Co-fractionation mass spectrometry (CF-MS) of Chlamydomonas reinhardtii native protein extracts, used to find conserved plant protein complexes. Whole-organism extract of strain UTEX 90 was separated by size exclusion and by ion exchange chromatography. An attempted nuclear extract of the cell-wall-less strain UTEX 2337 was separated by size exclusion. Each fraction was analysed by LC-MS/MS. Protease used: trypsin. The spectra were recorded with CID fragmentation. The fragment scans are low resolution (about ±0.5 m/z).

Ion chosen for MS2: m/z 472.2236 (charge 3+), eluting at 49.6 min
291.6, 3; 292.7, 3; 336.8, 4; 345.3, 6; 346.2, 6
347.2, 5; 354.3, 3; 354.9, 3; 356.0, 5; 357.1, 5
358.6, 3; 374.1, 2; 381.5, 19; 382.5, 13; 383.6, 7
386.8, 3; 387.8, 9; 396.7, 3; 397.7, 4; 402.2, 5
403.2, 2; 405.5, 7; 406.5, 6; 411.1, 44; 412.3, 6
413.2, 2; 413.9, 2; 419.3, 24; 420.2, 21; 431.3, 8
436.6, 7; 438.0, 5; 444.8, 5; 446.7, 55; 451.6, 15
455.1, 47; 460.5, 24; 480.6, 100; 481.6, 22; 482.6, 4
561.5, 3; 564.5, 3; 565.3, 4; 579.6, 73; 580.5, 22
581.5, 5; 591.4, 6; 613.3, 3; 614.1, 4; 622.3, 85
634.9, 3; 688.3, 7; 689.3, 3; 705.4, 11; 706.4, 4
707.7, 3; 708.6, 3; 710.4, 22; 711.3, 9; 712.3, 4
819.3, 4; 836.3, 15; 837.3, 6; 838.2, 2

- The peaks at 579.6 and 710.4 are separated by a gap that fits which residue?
  For a gap of 130.8, the match is methionine (M), with residue mass 131.0.

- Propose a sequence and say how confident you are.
  #1 GDDRFNMVWFK (prob. 99%)

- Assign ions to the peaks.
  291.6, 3 none; 292.7, 3 none; 336.8, 4 none; 345.3, 6 none; 346.2, 6 none
347.2, 5 none; 354.3, 3 none; 354.9, 3 none; 356.0, 5 none; 357.1, 5 none
358.6, 3 none; 374.1, 2 none; 381.5, 19 none; 382.5, 13 none; 383.6, 7 none
386.8, 3 none; 387.8, 9 none; 396.7, 3 none; 397.7, 4 none; 402.2, 5 none
403.2, 2 none; 405.5, 7 none; 406.5, 6 none; 411.1, 44 none; 412.3, 6 none
413.2, 2 none; 413.9, 2 none; 419.3, 24 none; 420.2, 21 none; 431.3, 8 none
436.6, 7 none; 438.0, 5 none; 444.8, 5 none; 446.7, 55 none; 451.6, 15 none
455.1, 47 none; 460.5, 24 none; 480.6, 100 y3+; 481.6, 22 y3+ M+1; 482.6, 4 none
561.5, 3 none; 564.5, 3 none; 565.3, 4 none; 579.6, 73 y4+; 580.5, 22 y4+ M+1
581.5, 5 none; 591.4, 6 b5+; 613.3, 3 none; 614.1, 4 none; 622.3, 85 none
634.9, 3 none; 688.3, 7 none; 689.3, 3 none; 705.4, 11 b6+; 706.4, 4 b6+ M+1
707.7, 3 none; 708.6, 3 none; 710.4, 22 y5+; 711.3, 9 y5+ M+1; 712.3, 4 none
819.3, 4 none; 836.3, 15 b7+; 837.3, 6 b7+ M+1; 838.2, 2 none

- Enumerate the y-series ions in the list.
  y3, y4 and y5.

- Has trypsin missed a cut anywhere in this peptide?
  Count: 1. Location: after R4.

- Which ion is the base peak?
  m/z 480.6 is y3+: the last 3 residues (WFK), charge 1+.